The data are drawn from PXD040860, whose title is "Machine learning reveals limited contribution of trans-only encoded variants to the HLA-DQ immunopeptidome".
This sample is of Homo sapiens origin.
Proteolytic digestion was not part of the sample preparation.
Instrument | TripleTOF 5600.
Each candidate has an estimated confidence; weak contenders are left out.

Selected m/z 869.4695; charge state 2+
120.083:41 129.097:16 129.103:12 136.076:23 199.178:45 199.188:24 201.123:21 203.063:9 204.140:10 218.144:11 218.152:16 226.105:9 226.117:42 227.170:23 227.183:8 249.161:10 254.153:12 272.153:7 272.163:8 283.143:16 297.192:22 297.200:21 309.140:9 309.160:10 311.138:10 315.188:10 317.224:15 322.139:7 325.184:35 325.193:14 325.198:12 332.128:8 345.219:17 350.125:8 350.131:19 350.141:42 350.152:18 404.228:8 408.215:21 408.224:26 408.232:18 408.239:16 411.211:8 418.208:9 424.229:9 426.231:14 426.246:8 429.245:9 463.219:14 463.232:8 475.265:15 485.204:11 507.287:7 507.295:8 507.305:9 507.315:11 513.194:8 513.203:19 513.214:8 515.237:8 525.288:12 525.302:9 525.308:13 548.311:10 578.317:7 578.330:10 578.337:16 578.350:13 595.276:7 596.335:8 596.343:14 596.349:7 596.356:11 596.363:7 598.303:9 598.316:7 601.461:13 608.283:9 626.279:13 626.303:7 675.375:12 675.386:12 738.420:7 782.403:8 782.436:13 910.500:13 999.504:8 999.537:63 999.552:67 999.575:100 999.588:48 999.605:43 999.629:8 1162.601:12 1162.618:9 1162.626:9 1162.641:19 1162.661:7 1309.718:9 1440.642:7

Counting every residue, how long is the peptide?
Its length is 16 residues.

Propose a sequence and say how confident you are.
LISDFYPGAVTVAWKA
Estimated probability: 99%

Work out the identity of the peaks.
120.08	immonium F
136.08	immonium Y
199.18	a2
201.12	y2-NH3
218.15	y2
227.17	b2
404.23	y3
411.21	b4-H2O
429.25	b4
475.27	y4
675.39	y6
999.55	y10
1162.63	y11
1309.72	y12

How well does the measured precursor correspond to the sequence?
Calc. m/z 869.4642, error +6.1 ppm.

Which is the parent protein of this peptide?
Immunoglobulin lambda-1 light chain (P0DOX8), residues 139 to 154; the same sequence is also encoded elsewhere (other genes: 4).

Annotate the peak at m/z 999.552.
The ion y10 gives the peak at m/z 999.552; it corresponds to the last 10 residues (PGAVTVAWKA), charge 1+.

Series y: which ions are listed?
y2, y3, y4, y6, y10, y11 and y12.